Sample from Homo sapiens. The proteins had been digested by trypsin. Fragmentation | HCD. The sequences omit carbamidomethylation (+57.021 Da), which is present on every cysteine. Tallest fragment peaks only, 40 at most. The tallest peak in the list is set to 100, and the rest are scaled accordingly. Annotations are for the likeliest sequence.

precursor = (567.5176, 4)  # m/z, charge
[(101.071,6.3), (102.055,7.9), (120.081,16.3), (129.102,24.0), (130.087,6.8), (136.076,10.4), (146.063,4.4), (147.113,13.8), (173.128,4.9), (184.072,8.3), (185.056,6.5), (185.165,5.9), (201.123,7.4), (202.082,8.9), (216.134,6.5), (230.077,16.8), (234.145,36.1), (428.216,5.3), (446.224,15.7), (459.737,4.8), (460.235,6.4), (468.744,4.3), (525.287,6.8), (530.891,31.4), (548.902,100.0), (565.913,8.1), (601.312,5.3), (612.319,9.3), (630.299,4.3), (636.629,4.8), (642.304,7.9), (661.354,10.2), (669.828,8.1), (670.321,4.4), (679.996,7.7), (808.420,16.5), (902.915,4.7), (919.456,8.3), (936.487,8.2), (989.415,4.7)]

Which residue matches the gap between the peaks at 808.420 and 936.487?
Difference 128.067, in line with glutamine (Q) (residue mass 128.059).

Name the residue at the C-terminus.
Lysine [K].

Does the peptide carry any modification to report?
No.

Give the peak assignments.
- y1, 147.113
- y2, 234.145
- y4, 446.224
- y6, 661.354
- y7, 808.420
- y8, 936.487
- y8 2+, 468.744
- y9 2+, 525.287
- y11 2+, 612.319
- y12 2+, 669.828
- y17 3+, 642.304
- y18 3+, 679.996
- b2, 230.077
- y1-H2O, 129.102
- y1-NH3, 130.087
- y2-H2O, 216.134
- y4-H2O, 428.216
- y8-NH3, 919.456
- y8-H2O 2+, 459.737
- y8-NH3 2+, 460.235
- a2, 202.082
- internal-SI-CO, 173.128
- internal-SI, 201.123
- immonium Q, 101.071
- immonium E, 102.055
- immonium F, 120.081

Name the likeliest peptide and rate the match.
NDLERDDADSSIQFSKPDSK
How sure: 99%

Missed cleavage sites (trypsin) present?
1, namely after R5.

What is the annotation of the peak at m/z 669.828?
m/z 669.828 represents y12 2+, namely the last 12 residues (DSSIQFSKPDSK), charge 2+.

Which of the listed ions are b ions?
b2.

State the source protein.
Sprouty-related, EVH1 domain-containing protein 1 (SPRED1, Q7Z699), residues 269 to 288.